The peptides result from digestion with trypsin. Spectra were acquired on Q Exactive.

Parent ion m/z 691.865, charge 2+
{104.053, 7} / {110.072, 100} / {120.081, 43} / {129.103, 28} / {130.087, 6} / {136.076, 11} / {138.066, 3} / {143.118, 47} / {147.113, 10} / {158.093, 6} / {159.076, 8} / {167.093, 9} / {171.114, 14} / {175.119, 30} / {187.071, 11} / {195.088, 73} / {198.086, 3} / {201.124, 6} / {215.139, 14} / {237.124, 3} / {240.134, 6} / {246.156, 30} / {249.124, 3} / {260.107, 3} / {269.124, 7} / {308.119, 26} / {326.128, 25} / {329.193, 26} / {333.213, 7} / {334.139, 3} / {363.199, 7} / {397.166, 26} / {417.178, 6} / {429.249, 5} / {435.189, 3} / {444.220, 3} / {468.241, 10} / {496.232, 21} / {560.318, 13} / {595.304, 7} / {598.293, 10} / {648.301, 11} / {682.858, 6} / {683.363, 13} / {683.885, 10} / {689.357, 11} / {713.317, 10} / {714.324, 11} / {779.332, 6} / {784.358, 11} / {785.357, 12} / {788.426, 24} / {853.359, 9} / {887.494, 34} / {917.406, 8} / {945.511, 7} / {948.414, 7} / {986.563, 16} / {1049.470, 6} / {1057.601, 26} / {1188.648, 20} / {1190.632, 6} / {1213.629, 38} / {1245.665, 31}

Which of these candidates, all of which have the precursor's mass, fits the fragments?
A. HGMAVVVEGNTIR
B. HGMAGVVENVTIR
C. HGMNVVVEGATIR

Option: A; peptide: HGMAVVVEGNTIR. b and y ions that find a matching peak: 14 for A, 8 for B and 6 for C.

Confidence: 0.99
Identified fragments:
| m/z | ion |
|---|---|
| 110.07 | immonium H |
| 195.09 | b2 |
| 143.12 | internal-AV-CO |
| 887.49 | y8 |
| 1245.67 | y12 |
| 175.12 | y1 |
| 397.17 | b4 |
| 308.12 | b3-H2O |
| 1057.60 | y10 |
| 326.13 | b3 |
| 788.43 | y7 |
| 496.23 | b5 |
| 1188.65 | y11 |
| 986.56 | y9 |
| 215.14 | internal-TI |
| 171.11 | internal-AV |
| 560.32 | y5 |
| 187.07 | internal-EG |
| 689.36 | y6 |
| 468.24 | a5 |
| 167.09 | a2 |
| 159.08 | internal-EG-CO |
| 104.05 | immonium M |
| 595.30 | b6 |
| 682.86 | precursor-H2O^2+ |
| 158.09 | y1-NH3 |
| 260.11 | internal-GMA |